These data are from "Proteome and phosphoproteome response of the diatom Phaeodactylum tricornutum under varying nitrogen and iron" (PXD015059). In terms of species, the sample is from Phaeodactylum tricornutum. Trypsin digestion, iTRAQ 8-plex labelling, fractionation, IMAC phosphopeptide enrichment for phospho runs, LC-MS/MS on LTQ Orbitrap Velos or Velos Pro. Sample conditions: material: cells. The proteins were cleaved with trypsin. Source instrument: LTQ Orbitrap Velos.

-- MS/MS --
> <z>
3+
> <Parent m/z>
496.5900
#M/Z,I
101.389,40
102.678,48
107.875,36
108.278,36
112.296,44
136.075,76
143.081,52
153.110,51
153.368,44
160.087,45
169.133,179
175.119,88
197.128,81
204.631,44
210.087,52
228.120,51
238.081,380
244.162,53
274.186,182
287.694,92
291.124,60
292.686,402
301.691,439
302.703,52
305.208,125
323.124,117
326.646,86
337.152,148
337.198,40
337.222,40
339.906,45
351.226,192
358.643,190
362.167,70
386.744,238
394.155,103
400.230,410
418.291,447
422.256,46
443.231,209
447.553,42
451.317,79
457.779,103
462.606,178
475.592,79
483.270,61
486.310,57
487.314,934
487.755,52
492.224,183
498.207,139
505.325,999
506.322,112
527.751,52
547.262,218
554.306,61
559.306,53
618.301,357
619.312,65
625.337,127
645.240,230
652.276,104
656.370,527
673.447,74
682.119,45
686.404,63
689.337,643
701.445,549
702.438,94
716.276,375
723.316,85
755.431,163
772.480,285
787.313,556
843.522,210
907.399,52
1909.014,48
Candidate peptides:
- (itraq8)-LSPVAAM(ox)GS(ph)VR: 99%
Modified residues: an iTRAQ 8-plex tag on the N-terminus, oxidation on M7 and phosphorylation on S9
Elemental formula: C53[13C]7H107N17[15N]O21PS
Precursor mass error: -2.7 ppm
Backbone bonds with an ion: 8 of 10
Protein: Cytochrome P450 (PTTT1_LOCUS28171, A0A8J9X3G0)
Residues: 358-368
Species: Phaeodactylum tricornutum
Residues whose order the peaks leave open: P3-V4, G8-S9
Fragment assignments: {"175.119": "y1", "274.186": "y2", "498.207": "y4", "645.240": "y5", "323.124": "y5++", "716.276": "y6", "358.643": "y6++", "787.313": "y7", "394.155": "y7++", "492.224": "y9++", "418.291": "b1", "505.325": "b2", "701.445": "b4", "772.480": "b5", "843.522": "b6", "400.230": "y4-H3PO4", "547.262": "y5-H3PO4", "291.124": "y5-CH4SO++", "618.301": "y6-H3PO4", "652.276": "y6-CH4SO", "689.337": "y7-H3PO4", "723.316": "y7-CH4SO", "443.231": "y9-H3PO4++", "487.314": "b2-H2O", "673.447": "a4", "143.081": "internal AA", "169.133": "internal PV-CO", "197.128": "internal PV"}